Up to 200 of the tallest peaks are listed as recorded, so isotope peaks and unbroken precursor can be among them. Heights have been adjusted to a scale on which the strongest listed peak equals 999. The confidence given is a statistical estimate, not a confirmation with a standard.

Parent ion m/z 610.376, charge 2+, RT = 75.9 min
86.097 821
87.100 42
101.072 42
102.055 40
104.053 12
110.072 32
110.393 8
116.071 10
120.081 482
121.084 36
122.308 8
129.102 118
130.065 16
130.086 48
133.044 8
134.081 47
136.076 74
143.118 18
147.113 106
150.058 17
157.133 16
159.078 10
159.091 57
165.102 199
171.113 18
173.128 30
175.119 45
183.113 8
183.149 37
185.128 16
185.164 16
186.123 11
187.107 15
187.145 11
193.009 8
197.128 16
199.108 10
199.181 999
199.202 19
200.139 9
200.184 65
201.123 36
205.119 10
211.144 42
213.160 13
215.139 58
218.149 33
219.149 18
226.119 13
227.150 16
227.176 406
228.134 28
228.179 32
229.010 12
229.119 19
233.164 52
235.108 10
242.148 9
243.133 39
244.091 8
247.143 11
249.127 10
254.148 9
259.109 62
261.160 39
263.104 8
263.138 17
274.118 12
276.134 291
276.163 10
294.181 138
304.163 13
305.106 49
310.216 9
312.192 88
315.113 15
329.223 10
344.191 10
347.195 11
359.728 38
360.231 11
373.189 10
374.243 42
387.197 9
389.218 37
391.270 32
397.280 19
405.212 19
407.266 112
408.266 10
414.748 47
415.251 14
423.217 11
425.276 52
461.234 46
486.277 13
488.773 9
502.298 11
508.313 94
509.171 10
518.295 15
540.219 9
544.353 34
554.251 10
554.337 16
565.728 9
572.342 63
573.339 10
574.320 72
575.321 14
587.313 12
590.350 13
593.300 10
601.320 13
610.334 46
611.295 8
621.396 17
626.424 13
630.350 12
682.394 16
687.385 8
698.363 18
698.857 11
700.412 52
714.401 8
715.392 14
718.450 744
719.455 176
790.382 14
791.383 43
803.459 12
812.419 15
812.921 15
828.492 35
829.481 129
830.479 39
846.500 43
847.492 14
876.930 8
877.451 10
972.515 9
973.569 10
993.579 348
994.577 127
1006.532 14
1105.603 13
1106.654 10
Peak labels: y1 (147.113), y2 (294.181), y3 (407.266), y4 (508.313), y5 (621.396), y6 (718.450), y6 2+ (359.728), y7 (846.500), y8 (993.579), y9 (1106.654), b2 (227.176), b3 (374.243), b4 (502.298), y1-H2O (129.102), y1-NH3 (130.086), y7-H2O (828.492), y7-NH3 (829.481), y7-H2O 2+ (414.748), a2 (199.181), PL-CO internal (183.149), LT-CO internal (187.145), LT-H2O internal (197.128), PL internal (211.144), LT internal (215.139), QP internal (226.119), IF-CO internal (233.164), IF internal (261.160), FQ internal (276.134), PLT internal (312.192), FQP internal (373.189), IFQ internal (389.218), PLTL internal (425.276), PLTLF internal (572.342), immonium L/I (86.097), immonium Q (101.072), immonium F (120.081), immonium L/I 13C (87.100), immonium F 13C (121.084), a2 13C (200.184), b2 13C (228.179), y6 2+ 13C (360.231), y3 13C (408.266), y7-H2O 2+ 13C (415.251), y6 13C (719.455), y7-NH3 13C (830.479), y8 13C (994.577)
First choice: LIFQPLTLFK
Confidence: 99%
Chemical formula: C62H98N12O13
Calculated monoisotopic mass: 1218.7376 Da
Intensity explained: 75%
Backbone bonds with an ion: 9 of 9

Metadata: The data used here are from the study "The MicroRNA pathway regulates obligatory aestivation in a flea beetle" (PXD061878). Sample: Psylliodes chrysocephalus. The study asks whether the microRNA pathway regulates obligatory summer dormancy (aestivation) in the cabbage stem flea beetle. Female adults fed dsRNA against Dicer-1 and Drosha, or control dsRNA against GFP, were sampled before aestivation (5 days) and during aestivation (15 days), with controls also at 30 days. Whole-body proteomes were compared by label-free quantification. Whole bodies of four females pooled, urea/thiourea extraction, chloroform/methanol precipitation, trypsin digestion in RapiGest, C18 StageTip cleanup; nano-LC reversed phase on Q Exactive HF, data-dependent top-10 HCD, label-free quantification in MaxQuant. Sample conditions: material: whole body, adult females (pool of 4). Digestion enzyme: trypsin. MS2 fragmentation method: HCD.